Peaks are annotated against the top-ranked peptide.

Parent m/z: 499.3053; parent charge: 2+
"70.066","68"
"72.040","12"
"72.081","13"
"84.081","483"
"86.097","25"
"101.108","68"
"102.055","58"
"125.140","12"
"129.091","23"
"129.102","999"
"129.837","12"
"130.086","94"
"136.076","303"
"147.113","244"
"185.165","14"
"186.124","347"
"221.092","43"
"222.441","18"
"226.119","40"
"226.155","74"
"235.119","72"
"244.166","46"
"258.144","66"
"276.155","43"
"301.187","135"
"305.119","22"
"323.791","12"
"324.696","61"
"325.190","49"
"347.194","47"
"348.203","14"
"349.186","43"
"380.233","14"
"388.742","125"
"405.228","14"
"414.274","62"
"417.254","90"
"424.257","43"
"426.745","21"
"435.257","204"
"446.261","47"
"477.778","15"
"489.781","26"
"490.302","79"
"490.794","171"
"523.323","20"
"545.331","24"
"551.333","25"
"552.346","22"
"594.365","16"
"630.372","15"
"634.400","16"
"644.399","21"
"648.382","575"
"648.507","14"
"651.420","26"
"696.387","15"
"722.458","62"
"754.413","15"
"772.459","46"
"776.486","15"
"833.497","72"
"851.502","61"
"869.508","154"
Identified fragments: 129.102 (y1-H2O+), 84.081 (K-NH3 immonium), 147.113 (y1+), 435.257 (y8++), 490.794 (precursor-NH3++), 869.508 (y8+), 130.086 (y1-NH3+), 417.254 (b8-H2O++), 490.302 (precursor-H2O++), 226.155 (b2+), 833.497 (b8-H2O+), 101.108 (a1+), 70.066 (P immonium), 258.144 (y2-H2O+), 722.458 (b7+), 851.502 (b8+), 102.055 (E immonium), 325.190 (internal PQV), 347.194 (y3+), 446.261 (y4+), 772.459 (y7+), 424.257 (internal PQVV), 276.155 (y2+), 651.420 (b6+), 545.331 (y5+), 552.346 (b5+), 644.399 (y6+), 426.745 (y8-NH3++), 523.323 (internal PQVVV), 634.400 (b6-NH3+), 594.365 (internal PQVVVA), 72.081 (V immonium)
ID: KPQVVVAEK
Posterior probability: 99%
Molecular formula: C45H80N12O13
Theoretical neutral mass: 996.5968 Da
Precursor mass error: -0.7 ppm
Matched intensity: 62%
Cleavages seen: 8 of 8
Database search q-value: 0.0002
Protein: Uncharacterized protein (PSYICH_LOCUS10826, A0A9P0CZT8)
Protein positions: 473-481
Neutral mass: 996.596 Da
Order taken from the database: none

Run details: The sample originates from Psylliodes chrysocephalus. Recorded for this sample: material: whole body, adult females (pool of 4). The proteins had been digested by trypsin. The peptide ions were fragmented by HCD; the mass spectrometer was Q Exactive.